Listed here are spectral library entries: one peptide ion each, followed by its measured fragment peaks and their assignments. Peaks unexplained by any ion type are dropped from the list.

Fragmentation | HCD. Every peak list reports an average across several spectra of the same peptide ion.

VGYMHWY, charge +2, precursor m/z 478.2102
72.081, 1.000 = Imm-V
110.071, 0.169 = Imm-H
129.102, 0.053 = a2
136.075, 0.168 = Imm-Y
157.096, 0.088 = b2
159.091, 0.036 = Imm-W
182.080, 0.011 = y1
269.107, 0.057 = internal MH
296.148, 0.012 = internal HW-28
324.144, 0.050 = internal HW
368.159, 0.031 = y2
432.167, 0.056 = internal YMH
455.184, 0.015 = internal MHW
489.188, 0.079 = internal GYMH
505.219, 0.093 = y3
636.253, 0.014 = y4
799.319, 0.010 = y5
856.337, 0.042 = y6
Estimated confidence: very strong